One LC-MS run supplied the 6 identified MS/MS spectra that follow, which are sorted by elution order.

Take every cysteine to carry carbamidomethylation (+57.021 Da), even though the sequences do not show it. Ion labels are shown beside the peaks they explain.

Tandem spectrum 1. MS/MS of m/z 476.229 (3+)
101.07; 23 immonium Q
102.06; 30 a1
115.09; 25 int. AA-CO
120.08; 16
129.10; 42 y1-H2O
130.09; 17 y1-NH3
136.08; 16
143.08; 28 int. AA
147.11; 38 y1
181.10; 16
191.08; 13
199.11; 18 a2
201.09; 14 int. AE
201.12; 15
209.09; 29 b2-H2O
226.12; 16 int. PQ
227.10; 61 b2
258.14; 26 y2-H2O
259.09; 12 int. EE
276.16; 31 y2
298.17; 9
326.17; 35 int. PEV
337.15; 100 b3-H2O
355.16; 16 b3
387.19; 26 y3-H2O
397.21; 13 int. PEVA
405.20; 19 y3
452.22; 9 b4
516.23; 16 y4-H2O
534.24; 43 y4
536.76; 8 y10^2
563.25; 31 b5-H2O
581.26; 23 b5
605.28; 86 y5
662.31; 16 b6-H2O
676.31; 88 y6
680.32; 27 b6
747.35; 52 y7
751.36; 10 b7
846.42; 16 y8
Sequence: EPQPEVAAAEEEK (near certain, 99%)
Theoretical neutral mass: 1425.6624 Da; Protein: Monocarboxylate transporter 4 (SLC16A3, O15427)

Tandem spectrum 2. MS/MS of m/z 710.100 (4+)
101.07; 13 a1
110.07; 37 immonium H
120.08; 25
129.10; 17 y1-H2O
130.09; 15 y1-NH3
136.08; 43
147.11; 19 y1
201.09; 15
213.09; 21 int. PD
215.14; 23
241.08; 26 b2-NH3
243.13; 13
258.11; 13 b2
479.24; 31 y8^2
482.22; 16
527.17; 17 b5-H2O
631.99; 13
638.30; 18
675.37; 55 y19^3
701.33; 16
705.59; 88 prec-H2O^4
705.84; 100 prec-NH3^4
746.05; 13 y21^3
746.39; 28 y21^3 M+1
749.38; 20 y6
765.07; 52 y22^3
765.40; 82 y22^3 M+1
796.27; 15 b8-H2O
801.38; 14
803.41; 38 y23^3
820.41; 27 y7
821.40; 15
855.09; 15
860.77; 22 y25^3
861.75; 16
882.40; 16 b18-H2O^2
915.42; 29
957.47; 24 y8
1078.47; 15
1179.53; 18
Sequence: QEGDDGPDVRGGSGDILLVHATETDRK (very likely, 90%)
Theoretical neutral mass: 2836.3587 Da; Protein: Rap guanine nucleotide exchange factor 1 (RAPGEF1, Q13905)

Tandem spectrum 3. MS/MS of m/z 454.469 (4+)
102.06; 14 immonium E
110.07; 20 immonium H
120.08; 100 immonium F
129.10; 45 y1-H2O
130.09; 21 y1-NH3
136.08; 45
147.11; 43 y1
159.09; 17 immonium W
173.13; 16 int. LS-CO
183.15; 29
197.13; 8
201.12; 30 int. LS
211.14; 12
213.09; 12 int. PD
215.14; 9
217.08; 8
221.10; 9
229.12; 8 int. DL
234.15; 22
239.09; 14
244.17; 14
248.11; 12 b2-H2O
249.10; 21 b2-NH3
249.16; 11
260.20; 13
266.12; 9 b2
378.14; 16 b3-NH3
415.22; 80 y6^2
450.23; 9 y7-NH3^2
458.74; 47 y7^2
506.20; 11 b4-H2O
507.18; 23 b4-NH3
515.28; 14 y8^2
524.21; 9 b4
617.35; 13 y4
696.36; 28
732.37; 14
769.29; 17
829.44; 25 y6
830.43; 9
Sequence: QHEEFDLSPDQWRK (near certain, 99%)
Theoretical neutral mass: 1813.8384 Da; Protein: Telomerase-binding protein EST1A (SMG6, Q86US8)

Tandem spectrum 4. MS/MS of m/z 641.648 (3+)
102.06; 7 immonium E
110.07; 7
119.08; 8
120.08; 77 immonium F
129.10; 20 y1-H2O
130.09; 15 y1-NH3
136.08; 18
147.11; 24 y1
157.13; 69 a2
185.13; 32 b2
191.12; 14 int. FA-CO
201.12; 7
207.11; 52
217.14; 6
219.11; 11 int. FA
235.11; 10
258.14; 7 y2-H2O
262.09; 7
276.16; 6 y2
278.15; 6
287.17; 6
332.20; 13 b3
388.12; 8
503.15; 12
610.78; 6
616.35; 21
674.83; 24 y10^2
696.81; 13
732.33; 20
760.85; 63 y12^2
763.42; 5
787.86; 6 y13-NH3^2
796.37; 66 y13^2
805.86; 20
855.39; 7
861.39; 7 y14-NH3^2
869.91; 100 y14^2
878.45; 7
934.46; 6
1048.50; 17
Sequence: ALFAGDIEEMEERREK (very likely, 90%)
Theoretical neutral mass: 1921.9204 Da; Protein: Zinc phosphodiesterase ELAC protein 2 (ELAC2, Q9BQ52)

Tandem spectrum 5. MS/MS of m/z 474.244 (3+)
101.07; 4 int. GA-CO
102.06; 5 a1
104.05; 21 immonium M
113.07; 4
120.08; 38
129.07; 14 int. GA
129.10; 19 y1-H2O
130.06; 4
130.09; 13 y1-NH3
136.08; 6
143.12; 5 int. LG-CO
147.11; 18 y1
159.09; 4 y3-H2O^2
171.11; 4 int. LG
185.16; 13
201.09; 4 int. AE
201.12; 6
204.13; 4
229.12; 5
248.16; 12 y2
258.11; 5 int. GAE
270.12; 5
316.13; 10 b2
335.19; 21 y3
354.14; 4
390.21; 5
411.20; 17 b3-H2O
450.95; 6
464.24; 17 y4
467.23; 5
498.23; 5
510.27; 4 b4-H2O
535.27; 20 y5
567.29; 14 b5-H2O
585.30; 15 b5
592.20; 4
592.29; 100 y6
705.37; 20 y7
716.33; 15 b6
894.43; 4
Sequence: EWLVGMLGAESTK (near certain, 99%)
Theoretical neutral mass: 1419.7068 Da; Protein: DNA topoisomerase 2-beta (TOP2B, Q02880)

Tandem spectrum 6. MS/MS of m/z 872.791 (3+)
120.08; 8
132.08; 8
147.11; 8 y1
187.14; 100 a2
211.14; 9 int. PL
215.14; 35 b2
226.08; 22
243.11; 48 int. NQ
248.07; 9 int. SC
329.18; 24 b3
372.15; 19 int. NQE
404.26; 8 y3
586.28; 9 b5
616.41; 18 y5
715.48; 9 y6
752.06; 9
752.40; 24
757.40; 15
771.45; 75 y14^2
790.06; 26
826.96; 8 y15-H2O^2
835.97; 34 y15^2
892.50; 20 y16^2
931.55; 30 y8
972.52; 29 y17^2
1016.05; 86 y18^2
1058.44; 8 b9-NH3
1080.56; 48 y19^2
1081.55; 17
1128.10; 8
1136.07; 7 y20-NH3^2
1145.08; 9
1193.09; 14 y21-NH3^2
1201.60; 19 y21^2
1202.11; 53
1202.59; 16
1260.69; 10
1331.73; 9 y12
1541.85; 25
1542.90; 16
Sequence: TINQESCIEPLAESITDVLVRTK (near certain, 99%)
Theoretical neutral mass: 2615.3476 Da; Protein: Induced myeloid leukemia cell differentiation protein Mcl-1 (MCL1, Q07820)

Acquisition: Species of origin: Homo sapiens. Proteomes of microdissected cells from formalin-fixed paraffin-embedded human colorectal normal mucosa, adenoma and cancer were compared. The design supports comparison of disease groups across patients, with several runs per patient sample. Conditions of this sample: material: colorectal tissue, microdissected cells (FFPE); clinical group: adenoma. Protease used: trypsin. The experiment used HCD for fragmentation.